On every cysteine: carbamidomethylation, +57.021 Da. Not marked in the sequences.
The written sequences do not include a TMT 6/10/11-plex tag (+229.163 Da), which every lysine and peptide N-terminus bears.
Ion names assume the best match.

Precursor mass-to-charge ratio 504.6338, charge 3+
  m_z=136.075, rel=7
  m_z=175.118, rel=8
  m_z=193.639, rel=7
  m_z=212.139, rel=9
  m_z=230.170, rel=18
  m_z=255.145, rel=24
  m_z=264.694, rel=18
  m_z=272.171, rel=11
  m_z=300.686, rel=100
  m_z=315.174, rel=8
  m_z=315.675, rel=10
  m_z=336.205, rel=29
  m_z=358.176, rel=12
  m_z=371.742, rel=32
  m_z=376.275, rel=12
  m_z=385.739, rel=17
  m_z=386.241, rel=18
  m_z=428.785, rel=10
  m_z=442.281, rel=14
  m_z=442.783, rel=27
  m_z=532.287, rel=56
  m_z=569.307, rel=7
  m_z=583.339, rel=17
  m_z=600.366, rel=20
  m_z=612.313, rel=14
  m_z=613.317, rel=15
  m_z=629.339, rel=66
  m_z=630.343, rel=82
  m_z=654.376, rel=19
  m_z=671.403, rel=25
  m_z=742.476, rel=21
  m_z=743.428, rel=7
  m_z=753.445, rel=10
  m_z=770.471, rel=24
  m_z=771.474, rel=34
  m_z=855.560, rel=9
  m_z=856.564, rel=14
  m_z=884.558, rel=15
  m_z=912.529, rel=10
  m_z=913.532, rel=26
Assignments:
| m/z | ion |
|---|---|
| 175.118 | y1+ |
| 272.171 | y2+ |
| 532.287 | y4+ |
| 629.339 | y5+ |
| 315.174 | y5++ |
| 912.529 | y8+ |
| 193.639 | b1++ |
| 600.366 | b3+ |
| 300.686 | b3++ |
| 671.403 | b4+ |
| 336.205 | b4++ |
| 770.471 | b5+ |
| 385.739 | b5++ |
| 442.281 | b6++ |
| 255.145 | y2-NH3+ |
| 612.313 | y5-NH3+ |
| 583.339 | b3-NH3+ |
| 654.376 | b4-NH3+ |
| 753.445 | b5-NH3+ |
| 742.476 | a5+ |
| 358.176 | PPY internal |
| 136.075 | immonium Y |
| 230.170 | whole tag |
Match: RVDAVIPPYPR
How sure: near certain
Runners-up: nothing close
Calculated monoisotopic mass: 1510.8823 Da
Mass error: -1.8 ppm
Bond coverage: 8 of 10
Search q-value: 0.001
Source protein: Vitronectin (VTN, Q3ZBS7)
Neutral mass: 1510.880 Da
Order not fixed by the main ion series: V2-D3, P8-Y9

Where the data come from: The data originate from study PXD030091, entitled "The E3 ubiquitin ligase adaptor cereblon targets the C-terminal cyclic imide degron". Species in the dataset: Homo sapiens and Bos taurus. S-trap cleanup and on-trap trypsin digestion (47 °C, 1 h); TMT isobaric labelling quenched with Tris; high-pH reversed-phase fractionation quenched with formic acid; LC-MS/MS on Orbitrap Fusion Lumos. Sample details: strain: MM.1S; material: cells. The peptides come from proteins digested with trypsin. Instrument: Orbitrap Fusion Lumos (fragmentation by HCD).